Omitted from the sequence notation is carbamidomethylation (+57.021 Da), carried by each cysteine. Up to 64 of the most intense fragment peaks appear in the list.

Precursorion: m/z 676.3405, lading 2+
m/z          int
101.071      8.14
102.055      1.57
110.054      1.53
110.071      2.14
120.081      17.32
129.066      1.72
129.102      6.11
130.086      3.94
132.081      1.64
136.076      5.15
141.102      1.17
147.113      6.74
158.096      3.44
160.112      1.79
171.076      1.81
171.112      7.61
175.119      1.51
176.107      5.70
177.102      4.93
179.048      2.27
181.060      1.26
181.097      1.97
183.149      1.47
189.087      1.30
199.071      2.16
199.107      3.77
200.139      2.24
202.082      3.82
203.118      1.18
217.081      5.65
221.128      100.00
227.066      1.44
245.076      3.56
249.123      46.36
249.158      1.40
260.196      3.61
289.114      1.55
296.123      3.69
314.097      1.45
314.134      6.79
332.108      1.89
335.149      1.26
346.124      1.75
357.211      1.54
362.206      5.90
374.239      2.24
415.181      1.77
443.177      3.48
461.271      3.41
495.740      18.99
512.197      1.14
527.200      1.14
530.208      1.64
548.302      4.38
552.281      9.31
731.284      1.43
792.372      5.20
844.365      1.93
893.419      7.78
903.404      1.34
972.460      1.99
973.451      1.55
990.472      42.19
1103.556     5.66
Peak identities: 147.113 (y1 +K), 260.196 (y2 +L), 374.239 (y3 +N), 461.271 (y4 +S), 548.302 (y5 +S), 792.372 (y7 +DE), 893.419 (y8 +T), 990.472 (y9 +P), 495.740 (y9++), 1103.556 (y10 +L), 552.281 (y10++), 249.123 (b2 +TF), 362.206 (b3 +L), 129.102 (y1-H2O), 130.086 (y1-NH3), 357.211 (y3-NH3), 972.460 (y9-H2O), 973.451 (y9-NH3), 221.128 (a2), 171.112 (internal-PT-CO), 181.097 (internal-PT-H2O), 189.087 (internal-TD-CO), 199.071 (internal-TD-H2O), 199.107 (internal-PT), 202.082 (internal-SN), 217.081 (internal-TD), 227.066 (internal-DE-H2O), 245.076 (internal-DE), 289.114 (internal-SSN), 296.123 (internal-PTD-H2O), 314.097 (internal-DES-H2O), 314.134 (internal-PTD), 332.108 (internal-DES), 346.124 (internal-TDE), 443.177 (internal-PTDE), 530.208 (internal-PTDES), 102.055 (imm. E), 120.081 (imm. F)
Rank 1: TFLPTDESSNLK [high, 99%]
PTMs: none
Molecular formula: C59H94N14O22
Calculated mass: 1350.6667 Da
Matched intensity: 85%
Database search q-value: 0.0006

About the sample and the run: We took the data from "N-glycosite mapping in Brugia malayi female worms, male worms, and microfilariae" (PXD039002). The specimen is from Brugia malayi. Experimental condition: material: microfilariae; time: microfilariae; treatment: PNGase F deglycosylation in 18O water; extract: total tryptic peptides (no enrichment). Enzyme used for proteolysis: trypsin. The instrument was Q Exactive, and the fragmentation method was HCD.